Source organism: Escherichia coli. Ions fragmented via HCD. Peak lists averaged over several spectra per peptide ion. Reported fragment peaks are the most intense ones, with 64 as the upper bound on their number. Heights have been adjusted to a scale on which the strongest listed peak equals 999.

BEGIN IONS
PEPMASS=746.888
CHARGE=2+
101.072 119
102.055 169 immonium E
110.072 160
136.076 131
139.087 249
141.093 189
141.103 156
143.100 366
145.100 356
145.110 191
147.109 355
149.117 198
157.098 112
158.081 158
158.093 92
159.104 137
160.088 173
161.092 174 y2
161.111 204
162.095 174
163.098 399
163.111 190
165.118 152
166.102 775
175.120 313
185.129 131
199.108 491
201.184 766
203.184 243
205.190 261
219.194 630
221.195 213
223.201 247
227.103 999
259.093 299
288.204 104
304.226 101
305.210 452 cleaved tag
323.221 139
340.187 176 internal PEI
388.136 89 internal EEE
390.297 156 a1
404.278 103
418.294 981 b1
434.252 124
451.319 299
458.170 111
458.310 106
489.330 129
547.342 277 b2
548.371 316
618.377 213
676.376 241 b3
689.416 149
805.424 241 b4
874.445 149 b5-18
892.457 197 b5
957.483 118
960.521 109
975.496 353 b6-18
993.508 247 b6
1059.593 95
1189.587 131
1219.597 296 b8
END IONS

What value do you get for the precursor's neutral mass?
That works out to 1491.761 Da: (m/z − 1.00728) × 2.

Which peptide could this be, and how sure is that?
[+304.2054]-IEEESTPEIAA
Posterior probability: 0.99
Also possible: none found

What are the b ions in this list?
b1, b2, b3, b4, b5, b6 and b8.

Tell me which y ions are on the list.
y2.